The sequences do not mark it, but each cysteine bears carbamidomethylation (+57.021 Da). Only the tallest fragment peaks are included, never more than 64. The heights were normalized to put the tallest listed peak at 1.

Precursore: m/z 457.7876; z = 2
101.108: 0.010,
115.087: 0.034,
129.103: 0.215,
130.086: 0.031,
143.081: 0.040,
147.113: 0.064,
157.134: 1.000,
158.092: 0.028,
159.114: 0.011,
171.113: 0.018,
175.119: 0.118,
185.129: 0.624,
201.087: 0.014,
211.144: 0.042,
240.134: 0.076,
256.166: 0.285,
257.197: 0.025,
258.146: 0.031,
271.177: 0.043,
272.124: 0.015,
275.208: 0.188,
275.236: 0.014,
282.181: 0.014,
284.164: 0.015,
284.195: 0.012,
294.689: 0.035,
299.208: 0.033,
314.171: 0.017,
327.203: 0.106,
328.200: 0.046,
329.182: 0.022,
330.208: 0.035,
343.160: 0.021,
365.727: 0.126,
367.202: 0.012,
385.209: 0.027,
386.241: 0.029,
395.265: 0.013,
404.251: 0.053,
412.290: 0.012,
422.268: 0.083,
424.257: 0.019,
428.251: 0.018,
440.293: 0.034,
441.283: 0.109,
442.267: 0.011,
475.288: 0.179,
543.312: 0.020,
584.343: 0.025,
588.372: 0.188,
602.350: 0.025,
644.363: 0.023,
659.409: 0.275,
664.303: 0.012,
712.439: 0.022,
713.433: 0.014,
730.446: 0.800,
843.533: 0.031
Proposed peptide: ALAALAEKK 0.99
Modifications: none
Error: +1.1 ppm
Protein: Large ribosomal subunit protein uL10 (rplJ, Q2SU17)
Position in protein: 152-160
Measured neutral mass: 913.561 Da
Explained peaks:
ion	m/z
Imm-K	101.108
AA-CO internal	115.087
y1-H2O	129.103
y1-NH3	130.086
AA internal	143.081
y1	147.113
a2	157.134
b2	185.129
AE internal	201.087
EK-H2O internal	240.134
b3	256.166
y2-H2O	257.197
EK internal	258.146
y2	275.208
y5++	294.689
a4	299.208
LAE internal	314.171
b4	327.203
AEK internal	329.182
y6++	330.208
y7++	365.727
ALAE internal	385.209
y3-H2O	386.241
y3	404.251
y8++	422.268
LAEK internal	442.267
y4	475.288
y5	588.372
y6	659.409
y7-H2O	712.439
y7	730.446
y8	843.533

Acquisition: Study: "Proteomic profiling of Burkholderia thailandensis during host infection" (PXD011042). Species listed for the study: Homo sapiens and Burkholderia thailandensis. enzyme=trypsin. The instrument in this experiment was Q Exactive.